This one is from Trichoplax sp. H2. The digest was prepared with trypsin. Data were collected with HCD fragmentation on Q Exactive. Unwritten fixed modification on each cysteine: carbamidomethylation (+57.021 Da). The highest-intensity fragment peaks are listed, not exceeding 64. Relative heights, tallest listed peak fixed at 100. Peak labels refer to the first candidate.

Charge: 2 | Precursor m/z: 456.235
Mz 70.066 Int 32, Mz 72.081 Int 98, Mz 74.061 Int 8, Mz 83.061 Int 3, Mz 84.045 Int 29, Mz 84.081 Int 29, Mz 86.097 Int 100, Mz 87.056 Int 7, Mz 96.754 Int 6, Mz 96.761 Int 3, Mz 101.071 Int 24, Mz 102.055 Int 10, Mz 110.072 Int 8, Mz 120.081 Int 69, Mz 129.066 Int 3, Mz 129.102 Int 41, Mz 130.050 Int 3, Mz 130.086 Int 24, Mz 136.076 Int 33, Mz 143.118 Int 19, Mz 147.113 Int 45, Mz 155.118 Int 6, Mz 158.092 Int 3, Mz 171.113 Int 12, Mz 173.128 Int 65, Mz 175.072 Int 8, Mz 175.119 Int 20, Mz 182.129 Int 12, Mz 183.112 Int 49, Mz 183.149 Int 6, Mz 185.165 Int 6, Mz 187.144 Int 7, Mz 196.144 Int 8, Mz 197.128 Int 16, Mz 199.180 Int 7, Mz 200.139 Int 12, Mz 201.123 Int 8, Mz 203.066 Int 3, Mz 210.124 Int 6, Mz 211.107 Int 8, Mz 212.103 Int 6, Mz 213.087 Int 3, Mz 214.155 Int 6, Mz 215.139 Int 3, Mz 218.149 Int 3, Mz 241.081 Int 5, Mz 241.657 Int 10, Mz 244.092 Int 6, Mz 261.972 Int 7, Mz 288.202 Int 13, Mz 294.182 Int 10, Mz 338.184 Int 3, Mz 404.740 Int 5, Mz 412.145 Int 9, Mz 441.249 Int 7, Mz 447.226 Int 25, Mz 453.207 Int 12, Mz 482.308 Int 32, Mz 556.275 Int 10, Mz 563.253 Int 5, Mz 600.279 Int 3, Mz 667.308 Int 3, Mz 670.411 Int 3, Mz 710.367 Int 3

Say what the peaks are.
147.113,y_1 +K
294.182,y_2 +F
441.249,y_3 +F
556.275,y_4 +D
129.102,y_1-H2O
130.086,y_1-NH3
667.308,y_5-NH3
210.124,b_2-H2O
211.107,b_2-NH3
338.184,b_3-H2O
453.207,b_4-H2O
600.279,b_5-H2O
101.071,a_1
200.139,a_2
447.226,precursor-H2O²⁺
72.081,immonium V
84.045,immonium Q-NH3
84.081,immonium K-NH3
120.081,immonium F

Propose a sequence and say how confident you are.
QVQDFFK
Confidence in the match: 0.95